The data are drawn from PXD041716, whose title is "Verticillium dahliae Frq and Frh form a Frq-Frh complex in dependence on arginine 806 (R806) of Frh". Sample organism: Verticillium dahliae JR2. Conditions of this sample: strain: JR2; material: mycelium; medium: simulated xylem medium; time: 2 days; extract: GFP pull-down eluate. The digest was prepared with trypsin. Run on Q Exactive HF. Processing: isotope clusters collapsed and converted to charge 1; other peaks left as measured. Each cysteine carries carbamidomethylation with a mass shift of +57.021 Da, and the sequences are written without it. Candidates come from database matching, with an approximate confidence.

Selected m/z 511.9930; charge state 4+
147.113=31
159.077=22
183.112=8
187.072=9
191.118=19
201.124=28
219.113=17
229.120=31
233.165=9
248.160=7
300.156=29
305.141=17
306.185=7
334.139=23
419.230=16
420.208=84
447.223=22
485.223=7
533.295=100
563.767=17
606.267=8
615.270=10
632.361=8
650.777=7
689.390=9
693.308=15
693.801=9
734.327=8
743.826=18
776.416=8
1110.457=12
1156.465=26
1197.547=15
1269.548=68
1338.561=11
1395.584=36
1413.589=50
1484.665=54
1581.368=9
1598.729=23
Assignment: IDAFIANAGATADSGVIDGTK and a calcium ion in place of two protons (+37.947 Da), position not fixed by the fragments 0.90
Organism: Verticillium dahliae
Fragment annotation: y1 147.11, y2 248.16, y4 420.21, y5 533.30, y6 632.36, y7 689.39, y8 776.42, y13²⁺ 615.27, y14²⁺ 650.78, y17 1598.73, b2 229.12, b3 300.16, b4 447.22, b13 1269.55, b15 1413.59, y13-H2O²⁺ 606.27, y16-H2O²⁺ 734.33, b14-H2O 1338.56, b15-H2O 1395.58, a2 201.12, a4 419.23, internal GT 159.08, internal DA 187.07, internal AF-CO 191.12, internal AF 219.11, internal DAF 334.14